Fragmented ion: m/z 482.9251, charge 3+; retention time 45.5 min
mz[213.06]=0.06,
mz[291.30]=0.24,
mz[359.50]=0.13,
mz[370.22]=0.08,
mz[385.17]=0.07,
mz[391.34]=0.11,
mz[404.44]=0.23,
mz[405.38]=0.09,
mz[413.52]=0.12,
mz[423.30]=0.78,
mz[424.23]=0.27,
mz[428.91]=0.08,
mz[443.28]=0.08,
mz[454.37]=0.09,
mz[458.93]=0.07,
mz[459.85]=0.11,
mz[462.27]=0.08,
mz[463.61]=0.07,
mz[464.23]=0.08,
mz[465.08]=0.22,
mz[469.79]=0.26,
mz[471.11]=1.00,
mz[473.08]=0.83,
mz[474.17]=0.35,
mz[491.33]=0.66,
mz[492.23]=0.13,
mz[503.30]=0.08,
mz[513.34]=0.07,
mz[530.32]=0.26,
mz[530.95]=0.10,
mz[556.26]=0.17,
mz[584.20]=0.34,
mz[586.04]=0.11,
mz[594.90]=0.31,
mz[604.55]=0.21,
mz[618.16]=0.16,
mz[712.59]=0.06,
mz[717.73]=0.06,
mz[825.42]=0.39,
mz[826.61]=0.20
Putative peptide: EEEDVKLLSISGK (0.99)
Modified residues: none
Share of listed intensity explained: 49%
Cleavages seen: 9 of 12
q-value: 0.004
Protein match: Nucleophosmin (NPM1, P06748)
Termini: one end was not made by the enzyme
Residues the ladder does not order: S11-K13
Ions assigned:
- 291.30: y3
- 359.50: y7^2
- 370.22: b3-H2O
- 404.44: y4
- 413.52: b7-H2O^2
- 423.30: y8^2
- 473.08: y9^2
- 491.33: y5
- 492.23: y5 13C
- 503.30: b4
- 513.34: b9-H2O^2
- 530.32: y10^2
- 586.04: y11-H2O^2
- 594.90: y11^2
- 604.55: y6
- 712.59: b6-H2O
- 717.73: y7

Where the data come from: Origin (species): Homo sapiens. Proteins were subjected to digestion with trypsin. Mass spectrometer LTQ Orbitrap Velos, fragmentation CID. Fragment m/z values are accurate only to about 0.5.